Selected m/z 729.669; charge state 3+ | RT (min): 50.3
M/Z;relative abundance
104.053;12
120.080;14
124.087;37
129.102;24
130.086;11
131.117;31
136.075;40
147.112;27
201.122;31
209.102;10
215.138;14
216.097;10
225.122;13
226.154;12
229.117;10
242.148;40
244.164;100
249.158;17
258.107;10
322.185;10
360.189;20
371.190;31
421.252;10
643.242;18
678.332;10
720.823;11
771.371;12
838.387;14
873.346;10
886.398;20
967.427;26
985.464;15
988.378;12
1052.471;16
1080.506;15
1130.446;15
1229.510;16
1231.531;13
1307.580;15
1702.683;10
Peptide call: LQELDSQAADMVDAGHFDPK - high
PTMs: none | Chemical formula: C93H143N25O34S | Explained intensity: 45% | Bond coverage: 8 of 19 | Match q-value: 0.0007 | Protein: Spectrin beta chain (LOC116290061, A0A6P8HCV3) | Precursor neutral mass: 2185.985 Da | Residues whose order the peaks leave open: L1-Q2, L4-A9, D10-M11, A14-D18
Interpreted peaks: 104.053 (imm(M)), 120.080 (imm(F)), 129.102 (y1-H2O), 130.086 (y1-NH3), 147.112 (y1), 225.122 (b2-NH3), 226.154 (y2-H2O), 242.148 (b2), 244.164 (y2), 258.107 (int. AAD), 371.190 (b3), 771.371 (y7), 886.398 (y8), 985.464 (y9), 1231.531 (y11)

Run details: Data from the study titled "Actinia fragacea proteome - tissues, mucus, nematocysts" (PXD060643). This one is from Actinia fragacea. Conditions of this sample: extract: SDT buffer protein extract, trypsin digest. Enzyme: trypsin. Mass spectrometer: Q Exactive HF.